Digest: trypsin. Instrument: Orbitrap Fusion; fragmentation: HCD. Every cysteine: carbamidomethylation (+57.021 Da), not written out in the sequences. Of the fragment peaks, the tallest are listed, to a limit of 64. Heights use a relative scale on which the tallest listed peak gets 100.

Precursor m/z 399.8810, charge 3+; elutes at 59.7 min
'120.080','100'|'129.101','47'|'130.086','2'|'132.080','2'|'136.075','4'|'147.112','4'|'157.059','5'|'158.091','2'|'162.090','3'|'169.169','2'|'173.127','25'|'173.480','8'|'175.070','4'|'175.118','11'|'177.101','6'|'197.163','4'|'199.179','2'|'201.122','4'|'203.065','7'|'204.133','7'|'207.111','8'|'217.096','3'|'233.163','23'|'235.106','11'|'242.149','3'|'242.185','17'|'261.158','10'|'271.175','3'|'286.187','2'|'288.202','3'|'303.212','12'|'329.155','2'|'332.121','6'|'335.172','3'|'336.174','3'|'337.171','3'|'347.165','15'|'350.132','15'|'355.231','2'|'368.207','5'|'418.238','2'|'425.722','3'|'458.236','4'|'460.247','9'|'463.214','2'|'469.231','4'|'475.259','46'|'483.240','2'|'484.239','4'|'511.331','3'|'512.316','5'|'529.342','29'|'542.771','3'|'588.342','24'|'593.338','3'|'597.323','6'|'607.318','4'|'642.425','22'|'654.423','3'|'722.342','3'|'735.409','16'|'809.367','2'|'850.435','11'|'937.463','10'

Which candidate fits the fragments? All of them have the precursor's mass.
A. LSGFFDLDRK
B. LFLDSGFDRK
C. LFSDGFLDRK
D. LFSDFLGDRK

It is D, LFSDFLGDRK. Matching b and y ions: 5 for A, 6 for B, 11 for C and 13 for D.

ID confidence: 99%
Assigned peaks: 120.080 [Imm-F] | 129.101 [y1-H2O] | 475.259 [y4] | 588.342 [y5] | 233.163 [a2] | 735.409 [y6] | 350.132 [internal FSD] | 303.212 [y2] | 235.106 [internal FS] | 850.435 [y7] | 261.158 [b2] | 937.463 [y8] | 207.111 [internal FS-CO] | 203.065 [internal SD] | 332.121 [internal FSD-H2O] | 368.207 [y6++] | 175.070 [internal SD-CO] | 147.112 [y1] | 458.236 [y4-NH3] | 217.096 [internal FS-H2O] | 542.771 [y9++] | 425.722 [y7++] | 286.187 [y2-NH3] | 418.238 [y3] | 463.214 [b4] | 329.155 [internal GDR] | 130.086 [y1-NH3]